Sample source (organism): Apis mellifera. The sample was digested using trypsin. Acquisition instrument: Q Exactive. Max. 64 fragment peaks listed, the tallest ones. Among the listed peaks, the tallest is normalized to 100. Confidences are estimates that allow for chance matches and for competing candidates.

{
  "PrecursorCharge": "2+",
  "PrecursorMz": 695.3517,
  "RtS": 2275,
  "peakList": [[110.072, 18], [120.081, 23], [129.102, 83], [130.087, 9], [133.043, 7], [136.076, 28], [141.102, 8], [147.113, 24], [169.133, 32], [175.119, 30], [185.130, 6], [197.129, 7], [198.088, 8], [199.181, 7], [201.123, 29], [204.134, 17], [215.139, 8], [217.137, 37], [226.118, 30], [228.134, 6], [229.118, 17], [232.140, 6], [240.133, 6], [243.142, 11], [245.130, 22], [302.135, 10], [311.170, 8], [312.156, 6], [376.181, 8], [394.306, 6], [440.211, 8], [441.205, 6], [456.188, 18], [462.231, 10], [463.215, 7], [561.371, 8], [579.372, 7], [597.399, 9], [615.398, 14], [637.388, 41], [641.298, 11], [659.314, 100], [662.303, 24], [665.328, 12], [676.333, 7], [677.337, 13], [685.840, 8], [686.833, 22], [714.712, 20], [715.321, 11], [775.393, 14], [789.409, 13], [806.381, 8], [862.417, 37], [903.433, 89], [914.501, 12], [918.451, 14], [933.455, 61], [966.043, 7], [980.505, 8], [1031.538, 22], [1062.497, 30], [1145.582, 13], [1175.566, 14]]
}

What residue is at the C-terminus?
That is lysine (K).

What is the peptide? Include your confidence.
- IMNKPFPWGDGK - secure

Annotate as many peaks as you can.
120.081	F immonium
129.102	y1-H2O+
130.087	y1-NH3+
147.113	y1+
204.134	y2+
217.137	a2+
245.130	b2+
302.135	y3-NH3+
376.181	y4+
456.188	int(PWGD)
641.298	y6-H2O+
659.314	y6+
686.833	precursor-NH3++
806.381	y7+
903.433	y8+
1031.538	y9+
1145.582	y10+

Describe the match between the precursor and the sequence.
The theoretical m/z is 695.3528, which gives an error of -1.6 ppm.

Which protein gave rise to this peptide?
Cytochrome c oxidase subunit 6A1, mitochondrial (LOC726042, A0A7M7FZU5), residues 82 to 93; it is shared, with other genes numbering 1.

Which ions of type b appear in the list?
b2.